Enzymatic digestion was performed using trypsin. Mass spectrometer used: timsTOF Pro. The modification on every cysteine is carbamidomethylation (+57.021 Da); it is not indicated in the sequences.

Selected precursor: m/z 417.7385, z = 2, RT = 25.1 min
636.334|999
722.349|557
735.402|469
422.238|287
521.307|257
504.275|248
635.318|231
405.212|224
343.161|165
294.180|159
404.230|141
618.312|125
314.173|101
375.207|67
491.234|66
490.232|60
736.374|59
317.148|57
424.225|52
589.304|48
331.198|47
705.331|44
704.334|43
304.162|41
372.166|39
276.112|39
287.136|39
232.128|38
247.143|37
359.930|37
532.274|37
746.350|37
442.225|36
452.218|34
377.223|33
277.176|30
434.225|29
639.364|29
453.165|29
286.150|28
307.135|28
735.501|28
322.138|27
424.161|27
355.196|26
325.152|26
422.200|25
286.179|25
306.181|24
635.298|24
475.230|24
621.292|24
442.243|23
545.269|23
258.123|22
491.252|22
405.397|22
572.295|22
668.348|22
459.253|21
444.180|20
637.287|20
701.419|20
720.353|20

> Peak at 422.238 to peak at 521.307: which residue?
That is a gap of 99.069, so it matches valine (V) (residue mass 99.068).

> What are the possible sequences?
VVDVQFK
Posterior probability: 99%
Also possible: none found

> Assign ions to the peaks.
[(286.179, "a3"), (294.180, "y2"), (314.173, "b3"), (343.161, "internal-DVQ"), (404.230, "y3-H2O"), (405.212, "y3-NH3"), (422.238, "y3"), (442.225, "internal-VDVQ"), (490.232, "internal-DVQF"), (504.275, "y4-NH3"), (521.307, "y4"), (636.334, "y5"), (735.402, "y6")]